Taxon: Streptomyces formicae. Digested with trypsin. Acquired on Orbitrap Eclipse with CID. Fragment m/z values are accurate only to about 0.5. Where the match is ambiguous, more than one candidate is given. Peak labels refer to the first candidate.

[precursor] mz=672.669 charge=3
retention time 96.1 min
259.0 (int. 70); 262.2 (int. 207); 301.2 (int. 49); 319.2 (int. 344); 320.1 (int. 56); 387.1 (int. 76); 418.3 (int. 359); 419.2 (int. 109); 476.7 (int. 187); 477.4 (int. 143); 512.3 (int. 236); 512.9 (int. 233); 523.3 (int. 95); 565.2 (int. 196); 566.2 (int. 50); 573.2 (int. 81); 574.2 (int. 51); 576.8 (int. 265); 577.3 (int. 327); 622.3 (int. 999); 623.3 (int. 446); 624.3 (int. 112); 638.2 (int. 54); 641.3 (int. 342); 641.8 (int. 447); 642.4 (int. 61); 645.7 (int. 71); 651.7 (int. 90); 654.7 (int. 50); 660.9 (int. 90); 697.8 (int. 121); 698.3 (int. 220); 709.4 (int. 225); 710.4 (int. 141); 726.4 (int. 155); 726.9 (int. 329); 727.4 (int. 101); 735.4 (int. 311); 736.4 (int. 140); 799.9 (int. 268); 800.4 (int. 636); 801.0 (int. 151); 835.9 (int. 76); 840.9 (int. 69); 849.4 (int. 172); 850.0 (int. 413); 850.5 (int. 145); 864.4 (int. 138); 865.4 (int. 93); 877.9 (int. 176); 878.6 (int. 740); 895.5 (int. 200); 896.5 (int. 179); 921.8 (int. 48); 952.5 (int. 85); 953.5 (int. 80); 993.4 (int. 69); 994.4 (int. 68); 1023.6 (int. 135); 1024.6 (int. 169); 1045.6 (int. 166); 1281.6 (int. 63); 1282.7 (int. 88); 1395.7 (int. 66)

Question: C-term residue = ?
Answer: Arginine (R).

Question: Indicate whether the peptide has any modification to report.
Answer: Yes, this peptide has a TMTpro tag on the N-terminus and oxidation on M11.

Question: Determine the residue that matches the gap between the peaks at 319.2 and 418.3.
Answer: Measured gap 99.1 versus residue mass 99.1: a match to valine (V).

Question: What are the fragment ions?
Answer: y2 = 262.2; y3-H2O = 301.2; y3 = 319.2; y4 = 418.3; y4 13C = 419.2; b5++ = 476.7; b6++ = 512.3; b2 = 523.3; y5 = 565.2; y5 13C = 566.2; b7++ = 576.8; y6 = 622.3; y6 13C = 623.3; b8++ = 641.3; b9++ = 698.3; b3 = 709.4; b10++ = 726.9; y7 = 735.4; y7 13C = 736.4; b11++ = 799.9; b12++ = 849.4; y8 = 864.4; y8 13C = 865.4; b13++ = 877.9; b4 = 895.5; b5 = 952.5; y9 = 993.4; b6 = 1023.6; b8 = 1281.6

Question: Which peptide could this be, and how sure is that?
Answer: [+304.2071]-FAWWGAEELGM[+15.9949]VGSR
Probability correct: 99%
Also possible: none in contention